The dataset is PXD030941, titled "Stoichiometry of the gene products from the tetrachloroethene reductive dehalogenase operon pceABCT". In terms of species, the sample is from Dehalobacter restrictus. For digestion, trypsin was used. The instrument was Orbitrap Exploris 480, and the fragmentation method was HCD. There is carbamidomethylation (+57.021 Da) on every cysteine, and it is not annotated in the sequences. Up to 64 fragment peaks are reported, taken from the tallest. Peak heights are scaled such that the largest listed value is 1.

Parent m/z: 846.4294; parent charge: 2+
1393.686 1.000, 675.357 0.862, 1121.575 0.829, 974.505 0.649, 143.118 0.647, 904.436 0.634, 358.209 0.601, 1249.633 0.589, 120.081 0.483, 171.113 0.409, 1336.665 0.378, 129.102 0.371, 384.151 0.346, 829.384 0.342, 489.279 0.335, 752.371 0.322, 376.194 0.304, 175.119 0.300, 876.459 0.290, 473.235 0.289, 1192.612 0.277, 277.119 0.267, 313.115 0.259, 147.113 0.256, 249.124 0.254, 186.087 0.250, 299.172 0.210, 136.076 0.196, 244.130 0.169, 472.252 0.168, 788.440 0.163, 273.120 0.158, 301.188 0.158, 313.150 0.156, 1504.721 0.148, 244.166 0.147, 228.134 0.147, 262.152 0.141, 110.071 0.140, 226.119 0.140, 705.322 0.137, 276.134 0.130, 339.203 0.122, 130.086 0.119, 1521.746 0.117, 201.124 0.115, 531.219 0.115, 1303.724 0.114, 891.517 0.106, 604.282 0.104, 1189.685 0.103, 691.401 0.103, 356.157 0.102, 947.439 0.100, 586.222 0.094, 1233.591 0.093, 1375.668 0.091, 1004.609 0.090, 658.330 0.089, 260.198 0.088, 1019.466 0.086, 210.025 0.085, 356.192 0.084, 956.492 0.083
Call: AVQGSGAFEGIWLNSR
Match confidence: very strong
Modified residues: none; Elemental formula: C75H114N22O23; Calculated monoisotopic mass: 1690.8427 Da; Cleavages seen: 13 of 15; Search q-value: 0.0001; Source protein: 4-amino-4-deoxychorismate lyase (GQ588_04875, A0A857DHB6); Residues whose order the peaks leave open: A1-V2, E9-G10
Peak labels:
1393.686 1.000 = y_13, 675.357 0.862 = y_5, 1121.575 0.829 = y_9, 974.505 0.649 = y_8, 143.118 0.647 = a_2, 904.436 0.634 = n/a, 358.209 0.601 = n/a, 1249.633 0.589 = y_11, 120.081 0.483 = imm. F, 171.113 0.409 = b_2, 1336.665 0.378 = y_12, 129.102 0.371 = n/a, 384.151 0.346 = n/a, 829.384 0.342 = b_9-H2O, 489.279 0.335 = y_4, 752.371 0.322 = y_14-H2O++, 376.194 0.304 = y_3, 175.119 0.300 = y_1, 876.459 0.290 = n/a, 473.235 0.289 = n/a, 1192.612 0.277 = y_10, 277.119 0.267 = internal-FE, 313.115 0.259 = n/a, 147.113 0.256 = n/a, 249.124 0.254 = internal-FE-CO, 186.087 0.250 = internal-QG, 299.172 0.210 = b_3, 136.076 0.196 = n/a, 244.130 0.169 = n/a, 472.252 0.168 = y_4-NH3, 788.440 0.163 = y_6, 273.120 0.158 = internal-QGS, 301.188 0.158 = n/a, 313.150 0.156 = n/a, 1504.721 0.148 = y_14-NH3, 244.166 0.147 = n/a, 228.134 0.147 = internal-VQ, 262.152 0.141 = y_2, 110.071 0.140 = n/a, 226.119 0.140 = n/a, 705.322 0.137 = n/a, 276.134 0.130 = internal-GAF, 339.203 0.122 = n/a, 130.086 0.119 = n/a, 1521.746 0.117 = y_14, 201.124 0.115 = n/a, 531.219 0.115 = n/a, 1303.724 0.114 = n/a, 891.517 0.106 = n/a, 604.282 0.104 = n/a, 1189.685 0.103 = n/a, 691.401 0.103 = n/a, 356.157 0.102 = n/a, 947.439 0.100 = n/a, 586.222 0.094 = n/a, 1233.591 0.093 = n/a, 1375.668 0.091 = y_13-H2O, 1004.609 0.090 = n/a, 658.330 0.089 = y_5-NH3, 260.198 0.088 = n/a, 1019.466 0.086 = n/a, 210.025 0.085 = n/a, 356.192 0.084 = b_4, 956.492 0.083 = y_8-H2O